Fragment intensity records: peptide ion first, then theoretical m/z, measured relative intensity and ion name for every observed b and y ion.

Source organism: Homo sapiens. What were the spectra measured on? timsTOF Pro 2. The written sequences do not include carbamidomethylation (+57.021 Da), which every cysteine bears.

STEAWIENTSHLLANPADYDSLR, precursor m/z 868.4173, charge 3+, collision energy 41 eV
318.130[29] <b3>
375.235[56] <y3>
389.167[100] <b4>
468.725[72] <y8^2>
490.262[30] <y4>
525.746[74] <y9^2>
575.246[49] <b5>
628.781[62] <b11^2>
653.325[52] <y5>
685.323[69] <b12^2>
688.330[43] <b6>
741.865[5] <b13^2>
742.878[68] <y13^2>
768.352[28] <y6>
777.383[37] <b14^2>
786.394[56] <y14^2>
817.373[16] <b7>
834.405[56] <b15^2>
836.918[51] <y15^2>
839.389[44] <y7>
882.931[66] <b16^2>
893.940[53] <y16^2>
918.450[54] <b17^2>
936.442[92] <y8>
958.461[96] <y17^2>
1015.003[66] <y18^2>
1050.485[41] <y9>
1057.495[50] <b19^2>
1108.043[40] <y19^2>
1121.522[72] <y10>
1143.561[43] <y20^2>
1208.082[35] <y21^2>
1234.606[41] <y11>
1347.690[34] <y12>
1369.638[35] <b12>
1482.722[29] <b13>

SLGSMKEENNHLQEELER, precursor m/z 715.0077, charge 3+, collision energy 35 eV
476.217[40] <b5>
527.270[100] <y8^2>
546.288[57] <y4>
614.275[65] <b11^2>
675.331[55] <y5>
705.834[57] <y11^2>
734.846[65] <b13^2>
770.355[45] <y12^2>
799.367[19] <b14^2>
803.389[61] <y6>
834.403[47] <y13^2>
862.398[18] <b8>
899.923[57] <y14^2>
916.473[39] <y7>
943.439[45] <y15^2>
971.950[50] <y16^2>
976.440[30] <b9>
1053.532[33] <y8>

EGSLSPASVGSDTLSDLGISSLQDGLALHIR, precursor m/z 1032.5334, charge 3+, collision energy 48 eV
274.103[100] <b3>
387.187[7] <b4>
425.262[40] <y3>
474.219[74] <b5>
538.346[46] <y4>
568.333[61] <y10^2>
571.272[79] <b6>
609.383[67] <y5>
611.849[58] <y11^2>
642.309[45] <b7>
655.365[84] <y12^2>
722.467[22] <y6>
729.341[43] <b8>
779.489[89] <y7>
828.410[31] <b9>
894.516[8] <y8>
897.989[48] <y17^2>
1022.574[44] <y9>
1062.568[7] <y20^2>
1087.490[38] <b12>
1134.595[92] <y22^2>
1135.658[45] <y10>
1184.129[60] <y23^2>
1222.690[56] <y11>
1227.645[32] <y24^2>
1263.164[18] <y25^2>
1301.622[49] <b14>
1309.722[35] <y12>
1311.690[79] <y26^2>
1355.206[52] <y27^2>
1411.748[44] <y28^2>
1422.806[27] <y13>
1479.828[56] <y14>

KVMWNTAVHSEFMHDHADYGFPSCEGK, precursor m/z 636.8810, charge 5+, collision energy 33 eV
228.171[15] <b2>
330.170[25] <b5^2>
333.177[17] <y3>
339.150[23] <y6^2>
359.211[10] <b3>
493.208[7] <y4>
534.276[14] <b9^2>
545.290[11] <b4>
580.240[81] <y5>
580.240[15] <y10^2>
642.314[16] <b11^2>
677.292[100] <y6>
684.288[16] <y12^2>
715.848[8] <b12^2>
760.381[10] <b6>
781.368[16] <b13^2>
824.361[22] <y7>
831.418[9] <b7>
881.382[10] <y8>
907.411[14] <b15^2>
930.487[8] <b8>
975.941[13] <b16^2>
1011.459[15] <b17^2>
1044.446[6] <y9>
1068.973[19] <b18^2>
1175.486[8] <y20^2>
1179.015[12] <b20^2>
1526.644[1] <y26^2>